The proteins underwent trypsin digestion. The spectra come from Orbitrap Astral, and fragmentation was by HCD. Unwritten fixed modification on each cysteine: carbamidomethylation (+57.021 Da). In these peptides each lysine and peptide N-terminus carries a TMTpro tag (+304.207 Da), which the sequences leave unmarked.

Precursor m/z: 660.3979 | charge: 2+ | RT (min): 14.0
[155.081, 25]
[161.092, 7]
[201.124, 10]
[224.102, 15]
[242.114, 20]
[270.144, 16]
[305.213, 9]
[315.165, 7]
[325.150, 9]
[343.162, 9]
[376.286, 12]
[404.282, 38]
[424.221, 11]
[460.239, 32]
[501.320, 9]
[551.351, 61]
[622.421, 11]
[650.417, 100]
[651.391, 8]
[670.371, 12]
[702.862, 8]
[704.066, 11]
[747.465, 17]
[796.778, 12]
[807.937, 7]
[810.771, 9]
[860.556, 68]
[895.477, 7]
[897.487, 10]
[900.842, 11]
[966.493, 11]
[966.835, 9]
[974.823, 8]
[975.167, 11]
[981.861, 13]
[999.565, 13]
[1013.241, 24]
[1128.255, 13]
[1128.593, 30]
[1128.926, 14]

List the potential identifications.
#1 VFVPLPGSTV	98%

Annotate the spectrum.
155.08: internal PG
201.12: y2-H2O
224.10: internal PGS-H2O
242.11: internal PGS
305.21: intact tag
343.16: internal PGST
376.29: a1
404.28: b1
460.24: y5
551.35: b2
622.42: a3
650.42: b3
651.39: precursor-H2O 2+
670.37: y7
747.47: b4
860.56: b5